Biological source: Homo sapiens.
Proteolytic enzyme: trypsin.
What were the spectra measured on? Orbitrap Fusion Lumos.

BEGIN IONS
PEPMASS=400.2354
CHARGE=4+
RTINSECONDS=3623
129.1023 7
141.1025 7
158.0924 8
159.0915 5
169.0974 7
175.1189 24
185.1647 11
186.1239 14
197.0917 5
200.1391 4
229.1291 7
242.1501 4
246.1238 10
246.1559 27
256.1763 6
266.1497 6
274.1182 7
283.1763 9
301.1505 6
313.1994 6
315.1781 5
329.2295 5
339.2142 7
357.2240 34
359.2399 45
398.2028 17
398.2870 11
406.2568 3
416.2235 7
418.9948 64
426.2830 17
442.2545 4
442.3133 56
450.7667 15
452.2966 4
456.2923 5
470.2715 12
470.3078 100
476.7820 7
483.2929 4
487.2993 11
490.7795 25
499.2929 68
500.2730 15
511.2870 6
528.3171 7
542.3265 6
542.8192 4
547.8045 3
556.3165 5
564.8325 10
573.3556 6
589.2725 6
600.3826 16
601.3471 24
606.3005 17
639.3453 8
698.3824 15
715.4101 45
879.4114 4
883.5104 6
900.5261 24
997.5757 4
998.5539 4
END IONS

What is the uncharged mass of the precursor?
Result 1596.912 Da; calc: (m/z − 1.00728) × 4.

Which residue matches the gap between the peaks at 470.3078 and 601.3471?
The residue mass of methionine (M) is 131.0405, which matches the gap of 131.0393.

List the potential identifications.
RVTIMPK[+57.0215]DIQLAR
Estimated confidence: strong
Also possible: none

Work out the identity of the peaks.
158.0924 y1-NH3 | 175.1189 y1 | 229.1291 y2-NH3 | 242.1501 int. IQ | 246.1559 y2 | 256.1763 b2 | 283.1763 int. PK[+57.0215] | 301.1505 int. K[+57.0215]D | 329.2295 a3 | 339.2142 b3-H2O | 357.2240 b3 | 359.2399 y3 | 398.2028 int. PK[+57.0215]D | 442.3133 a4 | 450.7667 y7^2 | 452.2966 b4-H2O | 470.2715 y4-NH3 | 470.3078 b4 | 487.2993 y4 | 499.2929 y8^2 | 511.2870 int. PK[+57.0215]DI | 547.8045 b9-NH3^2 | 556.3165 b9^2 | 573.3556 a5 | 600.3826 y5 | 601.3471 b5 | 639.3453 int. PK[+57.0215]DIQ | 698.3824 y6-NH3 | 715.4101 y6 | 883.5104 b7 | 900.5261 y7 | 997.5757 y8 | 998.5539 b8

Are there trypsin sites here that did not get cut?
Missed after R1; count 1.

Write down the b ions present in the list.
b2, b3, b4, b5, b7, b8 and b9.